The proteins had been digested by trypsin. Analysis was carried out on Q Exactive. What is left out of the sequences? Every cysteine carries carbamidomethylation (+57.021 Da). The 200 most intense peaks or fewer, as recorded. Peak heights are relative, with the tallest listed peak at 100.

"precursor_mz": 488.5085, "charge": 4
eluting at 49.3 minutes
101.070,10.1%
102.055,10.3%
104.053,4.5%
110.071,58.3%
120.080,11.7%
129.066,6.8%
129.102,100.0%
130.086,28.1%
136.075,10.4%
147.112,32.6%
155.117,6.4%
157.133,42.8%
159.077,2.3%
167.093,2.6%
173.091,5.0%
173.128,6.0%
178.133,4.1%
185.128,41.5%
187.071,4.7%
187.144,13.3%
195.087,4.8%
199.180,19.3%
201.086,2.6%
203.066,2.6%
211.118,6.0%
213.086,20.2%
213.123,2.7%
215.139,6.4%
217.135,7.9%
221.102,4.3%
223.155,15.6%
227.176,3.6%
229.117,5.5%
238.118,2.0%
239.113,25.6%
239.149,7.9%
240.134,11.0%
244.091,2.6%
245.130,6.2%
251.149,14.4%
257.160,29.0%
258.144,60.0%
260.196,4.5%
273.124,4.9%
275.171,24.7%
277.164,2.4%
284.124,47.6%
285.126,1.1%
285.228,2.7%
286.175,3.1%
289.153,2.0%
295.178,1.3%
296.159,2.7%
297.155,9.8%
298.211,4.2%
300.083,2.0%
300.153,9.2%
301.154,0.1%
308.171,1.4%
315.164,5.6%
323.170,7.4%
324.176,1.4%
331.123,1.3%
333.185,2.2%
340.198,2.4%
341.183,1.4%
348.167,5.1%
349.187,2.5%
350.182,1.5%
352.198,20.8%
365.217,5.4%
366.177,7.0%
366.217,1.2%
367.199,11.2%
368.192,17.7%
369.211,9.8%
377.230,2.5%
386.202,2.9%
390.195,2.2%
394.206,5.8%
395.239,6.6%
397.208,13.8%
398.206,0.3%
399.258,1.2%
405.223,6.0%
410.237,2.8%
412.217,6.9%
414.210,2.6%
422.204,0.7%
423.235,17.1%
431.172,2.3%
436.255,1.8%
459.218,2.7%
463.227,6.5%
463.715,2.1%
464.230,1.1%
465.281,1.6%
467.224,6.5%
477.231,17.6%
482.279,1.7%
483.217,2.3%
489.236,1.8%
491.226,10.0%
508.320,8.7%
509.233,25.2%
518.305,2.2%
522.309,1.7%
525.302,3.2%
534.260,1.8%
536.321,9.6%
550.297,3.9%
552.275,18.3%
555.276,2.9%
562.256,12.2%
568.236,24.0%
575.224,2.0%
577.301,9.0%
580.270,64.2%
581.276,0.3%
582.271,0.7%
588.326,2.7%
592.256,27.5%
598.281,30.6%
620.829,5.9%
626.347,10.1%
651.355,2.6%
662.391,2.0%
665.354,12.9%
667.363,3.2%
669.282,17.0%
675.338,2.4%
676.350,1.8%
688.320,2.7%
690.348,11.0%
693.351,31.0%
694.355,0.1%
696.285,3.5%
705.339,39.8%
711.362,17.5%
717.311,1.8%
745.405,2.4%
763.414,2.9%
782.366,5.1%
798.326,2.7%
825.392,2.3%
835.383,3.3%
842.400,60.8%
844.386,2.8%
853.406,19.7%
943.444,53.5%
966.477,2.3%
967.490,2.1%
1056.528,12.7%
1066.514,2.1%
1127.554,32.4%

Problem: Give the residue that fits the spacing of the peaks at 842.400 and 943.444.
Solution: The spacing comes out at 101.044. That corresponds to threonine (T), residue mass 101.048.

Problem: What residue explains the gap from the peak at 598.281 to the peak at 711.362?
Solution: Peak-to-peak difference 113.081; matches leucine or isoleucine (L/I), residue mass 113.084.

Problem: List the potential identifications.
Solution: EGKPDAIIALTHIDSDQK
How sure: 0.99

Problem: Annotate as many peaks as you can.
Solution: 147.112 y1, 275.171 y2, 390.195 y3, 477.231 y4, 592.256 y5, 705.339 y6, 842.400 y7, 943.444 y8, 1056.528 y9, 1127.554 y10, 620.829 y11^2+, 187.071 b2, 315.164 b3, 412.217 b4, 598.281 b6, 711.362 b7, 129.102 y1-H2O, 130.086 y1-NH3, 257.160 y2-H2O, 258.144 y2-NH3, 459.218 y4-H2O, 575.224 y5-NH3, 688.320 y6-NH3, 463.227 y8-H2O^2+, 463.715 y8-NH3^2+, 555.276 y10-H2O^2+, 297.155 b3-H2O, 394.206 b4-H2O, 509.233 b5-H2O, 580.270 b6-H2O, 693.351 b7-H2O, 102.055 a1, 159.077 a2, 157.133 internal AI-CO, 185.128 internal AI, 187.144 internal LT-CO, 199.180 internal II-CO, 203.066 internal DS, 211.118 internal TH-CO, 213.086 internal PD, 215.139 internal LT, 221.102 internal TH-H2O, 223.155 internal HI-CO, 227.176 internal II, 229.117 internal ID, 239.113 internal TH, 244.091 internal DQ, 251.149 internal HI, 284.124 internal PDA, 286.175 internal ALT, 298.211 internal AII, 300.153 internal DAI, 331.123 internal SDQ, 341.183 internal KPD, 352.198 internal LTH, 366.177 internal HID, 397.208 internal PDAI, 399.258 internal IALT, 423.235 internal ALTH, 465.281 internal LTHI, 467.224 internal THID, 101.070 immonium Q, 110.071 immonium H, 285.126 internal PDA isotope, 301.154 internal DAI isotope, 581.276 b6-H2O isotope, 694.355 b7-H2O isotope

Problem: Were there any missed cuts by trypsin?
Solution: No site was missed.

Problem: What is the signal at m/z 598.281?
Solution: What appears at m/z 598.281 is b6, namely the first 6 residues (EGKPDA), charge 1+.